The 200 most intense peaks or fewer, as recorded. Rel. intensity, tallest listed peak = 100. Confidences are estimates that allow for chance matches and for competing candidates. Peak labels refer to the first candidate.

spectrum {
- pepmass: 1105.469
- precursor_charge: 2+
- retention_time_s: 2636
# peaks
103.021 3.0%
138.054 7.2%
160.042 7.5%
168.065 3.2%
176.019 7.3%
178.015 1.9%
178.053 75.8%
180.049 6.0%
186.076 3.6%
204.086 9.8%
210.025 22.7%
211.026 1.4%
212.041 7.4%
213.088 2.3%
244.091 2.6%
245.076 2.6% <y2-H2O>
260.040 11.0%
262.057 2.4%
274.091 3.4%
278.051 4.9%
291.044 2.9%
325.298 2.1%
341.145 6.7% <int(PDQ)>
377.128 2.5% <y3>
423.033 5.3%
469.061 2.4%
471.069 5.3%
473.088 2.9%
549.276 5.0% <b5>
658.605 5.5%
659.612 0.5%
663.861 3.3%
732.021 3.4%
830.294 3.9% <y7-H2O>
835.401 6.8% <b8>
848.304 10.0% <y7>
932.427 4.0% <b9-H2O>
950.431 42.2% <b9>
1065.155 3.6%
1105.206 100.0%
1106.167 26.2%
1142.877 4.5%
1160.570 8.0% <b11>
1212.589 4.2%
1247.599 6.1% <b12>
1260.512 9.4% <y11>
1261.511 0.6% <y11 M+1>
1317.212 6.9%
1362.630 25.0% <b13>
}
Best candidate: RSFSASQADPLSDPDQMNED
Estimated confidence: 0.90
PTMs: none
Chemical formula: C89H136N26O38S
Theoretical neutral mass: 2208.9230 Da
Explained intensity: 27%
Bonds covered: 7 of 19
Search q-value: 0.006
Organism: Homo sapiens
Precursor neutral mass: 2208.923 Da
Stretches of unproven order: R1-A5, S6-A8, P10-L11, P14-M17, N18-D20

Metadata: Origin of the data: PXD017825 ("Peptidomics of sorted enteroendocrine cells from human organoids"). In terms of species, the sample is from Homo sapiens. Human ileal organoids engineered with Venus in the proglucagon locus were used to obtain GLP-1-producing L-cells by fluorescence-activated cell sorting. Venus-positive and Venus-negative sorted cell populations were compared by peptidomics to characterise the hormone content of L-cells. Sample preparation did not include digestion with a protease. The mass spectrometer was Q Exactive.